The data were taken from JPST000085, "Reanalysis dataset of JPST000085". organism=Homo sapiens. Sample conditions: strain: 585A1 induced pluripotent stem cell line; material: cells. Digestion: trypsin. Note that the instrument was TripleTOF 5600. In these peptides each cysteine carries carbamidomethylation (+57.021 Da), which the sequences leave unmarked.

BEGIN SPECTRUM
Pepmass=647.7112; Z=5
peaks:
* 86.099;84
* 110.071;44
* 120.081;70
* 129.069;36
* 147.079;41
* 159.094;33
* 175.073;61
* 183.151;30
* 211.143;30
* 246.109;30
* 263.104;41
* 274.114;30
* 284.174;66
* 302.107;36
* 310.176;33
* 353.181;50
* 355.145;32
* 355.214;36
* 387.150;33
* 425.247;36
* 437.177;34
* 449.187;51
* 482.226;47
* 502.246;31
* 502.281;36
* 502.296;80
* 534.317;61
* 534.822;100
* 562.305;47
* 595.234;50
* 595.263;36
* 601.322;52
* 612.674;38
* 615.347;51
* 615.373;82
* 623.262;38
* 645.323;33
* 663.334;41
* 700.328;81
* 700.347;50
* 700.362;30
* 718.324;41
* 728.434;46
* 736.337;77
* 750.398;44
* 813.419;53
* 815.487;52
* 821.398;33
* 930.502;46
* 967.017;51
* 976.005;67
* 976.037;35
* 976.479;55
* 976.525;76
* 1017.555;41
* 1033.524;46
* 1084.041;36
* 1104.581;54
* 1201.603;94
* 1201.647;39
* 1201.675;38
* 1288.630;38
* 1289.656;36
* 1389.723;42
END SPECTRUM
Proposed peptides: {"SSFDWLTGSSTDPLVDHTSPSSDSLLFAHK": "confident, 99%"}
Modifications: none; Formula: C143H212N36O50; Mass error: +1.3 ppm; Cleavages seen: 20 of 29; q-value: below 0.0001; Source protein: DNA-dependent protein kinase catalytic subunit (PRKDC, P78527); Residues: 2654-2683; Organism: Homo sapiens; Neutral mass: 3233.520 Da; Order not shown by the fragments: F3-D4, T7-S10, P13-V15, D16-H17, H29-K30
Marked peaks: 1201.603 is y11; 86.099 is imm L/I; 615.373 is y5; 736.337 is b6; 120.081 is imm F; 976.005 is y18 2+; 284.174 is y2; 175.073 is b2; 1104.581 is y10; 815.487 is y7; 601.322 is y11 2+; 449.187 is int. FDW; 967.017 is y18-H2O 2+; 562.305 is int. PLVDH; 728.434 is y6; 1033.524 is y19 2+; 930.502 is y8; 110.071 is imm H; 1389.723 is y13; 147.079 is a2; 263.104 is int. FD; 1017.555 is y9; 718.324 is b6-H2O; 623.262 is b5; 1288.630 is y12; 1084.041 is y20 2+; 355.214 is y3; 502.281 is y4; 425.247 is int. DPLV; 437.177 is b4; 821.398 is y15 2+; 159.094 is imm W; 246.109 is int. TGS